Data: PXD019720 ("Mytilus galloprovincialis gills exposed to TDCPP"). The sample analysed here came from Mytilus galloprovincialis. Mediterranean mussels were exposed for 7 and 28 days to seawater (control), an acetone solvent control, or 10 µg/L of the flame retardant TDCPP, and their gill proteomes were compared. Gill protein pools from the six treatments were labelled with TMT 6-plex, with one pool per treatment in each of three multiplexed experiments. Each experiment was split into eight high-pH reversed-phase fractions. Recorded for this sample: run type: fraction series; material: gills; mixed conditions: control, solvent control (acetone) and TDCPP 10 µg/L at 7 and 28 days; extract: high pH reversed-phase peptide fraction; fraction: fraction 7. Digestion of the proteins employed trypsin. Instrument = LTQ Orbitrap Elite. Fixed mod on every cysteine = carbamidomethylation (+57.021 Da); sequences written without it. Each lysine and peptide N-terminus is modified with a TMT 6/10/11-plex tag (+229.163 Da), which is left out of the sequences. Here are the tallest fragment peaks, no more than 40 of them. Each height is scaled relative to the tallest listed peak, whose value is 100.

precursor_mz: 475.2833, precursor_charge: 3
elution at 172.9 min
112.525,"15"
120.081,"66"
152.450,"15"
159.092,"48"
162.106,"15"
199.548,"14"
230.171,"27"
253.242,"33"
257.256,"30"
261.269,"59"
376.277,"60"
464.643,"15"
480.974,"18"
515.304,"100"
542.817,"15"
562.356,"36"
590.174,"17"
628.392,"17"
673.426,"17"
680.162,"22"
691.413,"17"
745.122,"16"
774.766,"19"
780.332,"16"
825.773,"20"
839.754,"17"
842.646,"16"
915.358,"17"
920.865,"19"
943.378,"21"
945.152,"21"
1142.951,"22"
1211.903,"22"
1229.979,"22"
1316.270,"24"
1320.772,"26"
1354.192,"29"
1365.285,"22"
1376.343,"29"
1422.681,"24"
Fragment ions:
ion	m/z
y1 +K	376.277
y2 +W	562.356
b3 +IGD	515.304
b4 +I	628.392
y3-H2O	691.413
immonium F	120.081
immonium W	159.092
whole tag	230.171
Top candidate: IGDISFWK (prob. 0.95)
Mods: only the fixed ones
Chemical formula: C63[13C]8H108N12[15N]2O16
Mass error: +0.3 ppm
Matched intensity: 35%
Cleavages seen: 4 of 7
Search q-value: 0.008
Protein match: Tektin (MGAL_10B026084, A0A8B6GHQ1)
Location: 202-209
Organism: Mytilus galloprovincialis